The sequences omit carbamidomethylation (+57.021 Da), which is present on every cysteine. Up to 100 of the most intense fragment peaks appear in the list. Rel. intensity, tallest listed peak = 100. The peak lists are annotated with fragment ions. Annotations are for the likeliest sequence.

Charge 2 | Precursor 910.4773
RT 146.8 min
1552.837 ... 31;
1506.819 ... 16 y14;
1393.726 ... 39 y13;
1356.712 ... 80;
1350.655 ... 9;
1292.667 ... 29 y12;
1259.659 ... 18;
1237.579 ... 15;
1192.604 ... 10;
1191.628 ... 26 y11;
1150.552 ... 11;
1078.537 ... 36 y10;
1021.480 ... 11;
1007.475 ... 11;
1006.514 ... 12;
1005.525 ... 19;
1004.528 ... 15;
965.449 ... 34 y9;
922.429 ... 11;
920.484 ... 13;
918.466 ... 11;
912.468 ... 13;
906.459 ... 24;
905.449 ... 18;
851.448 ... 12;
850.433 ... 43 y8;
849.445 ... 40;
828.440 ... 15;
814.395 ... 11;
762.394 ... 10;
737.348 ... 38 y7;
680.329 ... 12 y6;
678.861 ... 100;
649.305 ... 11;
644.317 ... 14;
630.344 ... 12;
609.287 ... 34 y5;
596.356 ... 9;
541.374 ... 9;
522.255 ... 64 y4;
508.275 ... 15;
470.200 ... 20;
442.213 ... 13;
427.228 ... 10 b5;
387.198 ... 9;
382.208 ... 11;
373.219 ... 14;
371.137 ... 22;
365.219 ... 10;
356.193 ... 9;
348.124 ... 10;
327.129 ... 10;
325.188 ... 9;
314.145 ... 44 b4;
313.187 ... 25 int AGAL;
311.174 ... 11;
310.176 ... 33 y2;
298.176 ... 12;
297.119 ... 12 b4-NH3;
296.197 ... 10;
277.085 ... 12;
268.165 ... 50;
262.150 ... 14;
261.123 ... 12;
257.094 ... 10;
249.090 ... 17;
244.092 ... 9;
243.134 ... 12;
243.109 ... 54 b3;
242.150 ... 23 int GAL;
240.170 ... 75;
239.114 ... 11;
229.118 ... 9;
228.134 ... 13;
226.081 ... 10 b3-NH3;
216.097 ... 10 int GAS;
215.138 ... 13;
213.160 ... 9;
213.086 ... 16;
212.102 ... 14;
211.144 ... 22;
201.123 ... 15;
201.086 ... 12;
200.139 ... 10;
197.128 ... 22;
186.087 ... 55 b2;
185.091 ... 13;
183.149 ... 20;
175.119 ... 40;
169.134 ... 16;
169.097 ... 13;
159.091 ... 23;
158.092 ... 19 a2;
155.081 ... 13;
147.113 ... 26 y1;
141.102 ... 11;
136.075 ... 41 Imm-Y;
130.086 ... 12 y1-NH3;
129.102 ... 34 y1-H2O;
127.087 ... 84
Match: NAGALTTLLDLGASPDYK
Reliability: 0.99
Calculated mass: 1818.9363 Da; Precursor mass error: +2.0 ppm; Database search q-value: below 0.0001; Protein: SH3 and multiple ankyrin repeat domains protein 3 (Shank3, Q4ACU6); Species: Mus musculus; Measured neutral mass: 1818.940 Da; Order not fixed by the main ion series: N1-A2, P15-D16

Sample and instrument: Origin (species): Mus musculus. Recorded for this sample: genotype: wild type. The peptides result from digestion with trypsin. Which instrument and fragmentation? Q Exactive Plus and HCD.